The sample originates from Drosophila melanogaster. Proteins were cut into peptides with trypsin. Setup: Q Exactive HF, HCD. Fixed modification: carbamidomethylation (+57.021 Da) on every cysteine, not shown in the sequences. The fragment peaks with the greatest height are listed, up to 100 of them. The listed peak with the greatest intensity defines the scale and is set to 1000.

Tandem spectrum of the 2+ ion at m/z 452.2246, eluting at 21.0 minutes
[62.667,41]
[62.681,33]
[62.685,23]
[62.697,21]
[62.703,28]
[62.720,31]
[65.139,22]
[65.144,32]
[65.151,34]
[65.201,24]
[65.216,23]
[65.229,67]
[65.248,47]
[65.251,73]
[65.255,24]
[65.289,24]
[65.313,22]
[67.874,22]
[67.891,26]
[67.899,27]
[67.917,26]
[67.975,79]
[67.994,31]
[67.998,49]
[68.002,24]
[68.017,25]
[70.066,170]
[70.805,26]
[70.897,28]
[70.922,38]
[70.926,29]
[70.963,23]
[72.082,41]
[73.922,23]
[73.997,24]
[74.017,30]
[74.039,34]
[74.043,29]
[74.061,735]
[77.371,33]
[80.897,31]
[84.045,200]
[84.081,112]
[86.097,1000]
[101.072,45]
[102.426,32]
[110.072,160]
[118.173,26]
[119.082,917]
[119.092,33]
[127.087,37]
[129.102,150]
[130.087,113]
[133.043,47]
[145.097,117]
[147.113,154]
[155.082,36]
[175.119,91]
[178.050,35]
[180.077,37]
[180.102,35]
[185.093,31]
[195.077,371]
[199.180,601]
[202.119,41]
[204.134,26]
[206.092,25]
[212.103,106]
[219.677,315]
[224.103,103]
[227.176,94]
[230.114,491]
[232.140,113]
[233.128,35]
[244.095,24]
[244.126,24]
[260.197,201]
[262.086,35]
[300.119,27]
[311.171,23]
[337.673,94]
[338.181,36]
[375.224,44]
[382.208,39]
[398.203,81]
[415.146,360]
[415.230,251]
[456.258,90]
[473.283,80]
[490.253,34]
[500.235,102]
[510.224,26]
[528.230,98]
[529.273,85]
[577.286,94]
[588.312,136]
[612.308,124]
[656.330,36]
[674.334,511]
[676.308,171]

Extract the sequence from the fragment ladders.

At charge 2+, a precursor m/z of 452.2246 gives a neutral mass of 902.435 Da.

From the C-terminus, the y series, with water plus one proton (19.018) as its origin:
y1 147.113: +128.095 = K
y2 260.197: +113.084 = L/I
y3 375.224: +115.027 = D
y4 490.253: +115.029 = D
y5 577.286: +87.033 = S
y6 674.334: +97.048 = P
Final y -> MH+: 229.11 = a mass that would fit Q + T

From these steps alone: [gap 229.11]PSDDLK. L = Leu or Ile.

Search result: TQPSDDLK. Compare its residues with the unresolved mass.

229.11: TQ, 229.106 by calculation
Peptide mass: 902.435 Da (calculated).

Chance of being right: 99%
Fragment annotation: 147.113 = y1; 260.197 = y2; 375.224 = y3; 490.253 = y4; 577.286 = y5; 674.334 = y6; 337.673 = y6^2; 230.114 = b2; 129.102 = y1-H2O; 130.087 = y1-NH3; 656.330 = y6-H2O; 212.103 = b2-H2O; 74.061 = a1; 202.119 = a2; 300.119 = int(PSD); 415.146 = int(PSDD); 528.230 = int(PSDDL); 70.066 = immonium P; 84.045 = immonium Q-NH3; 84.081 = immonium K-NH3; 86.097 = immonium L/I; 101.072 = immonium Q